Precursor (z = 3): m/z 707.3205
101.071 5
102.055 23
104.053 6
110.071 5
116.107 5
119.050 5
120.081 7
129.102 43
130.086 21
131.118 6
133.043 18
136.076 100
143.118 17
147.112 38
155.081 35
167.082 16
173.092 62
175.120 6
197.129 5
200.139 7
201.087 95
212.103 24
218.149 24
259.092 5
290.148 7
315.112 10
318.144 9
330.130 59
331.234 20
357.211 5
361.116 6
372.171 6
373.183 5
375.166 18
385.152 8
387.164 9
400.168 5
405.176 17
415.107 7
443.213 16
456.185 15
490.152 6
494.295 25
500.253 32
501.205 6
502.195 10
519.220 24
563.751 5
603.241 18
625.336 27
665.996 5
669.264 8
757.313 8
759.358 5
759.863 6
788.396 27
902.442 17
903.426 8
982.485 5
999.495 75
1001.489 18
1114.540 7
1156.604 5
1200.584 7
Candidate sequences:
1. AEELC[+57.0215]PGYSNPNYMYLAK (confidence 99%)
PTMs: carbamidomethylation on C5
Elemental formula: C94H138N22O30S2
Intensity explained: 80%
Bonds covered: 14 of 17
Organism: Homo sapiens
Neutral mass: 2118.940 Da
Order not fixed by the main ion series: A1-E2, P6-G7, S9-N10
Peak labels:
immonium E	102.055
immonium M	104.053
y1-H2O	129.102
y1-NH3	130.086
immonium C(cam)	133.043
immonium Y	136.076
y1	147.112
int PG	155.081
a2	173.092
y2-H2O	200.139
b2	201.087
int NP	212.103
y2	218.149
int EE	259.092
int C[+57.0215]PG	315.112
int PGY	318.144
b3	330.130
y3	331.234
int PNY	375.166
int PGYS	405.176
b4	443.213
y4	494.295
y8^2	500.253
int PGYSN	519.220
b5	603.241
y5	625.336
b7	757.313
y13^2	759.358
y13^2 M+1	759.863
y6	788.396
y7	902.442
y8	999.495
y10	1200.584

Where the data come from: This one is from Homo sapiens. Experimental condition: material: liver tissue; method: LC-MS/MS, Q Exactive HF. Proteolytic enzyme: trypsin. These are HCD spectra.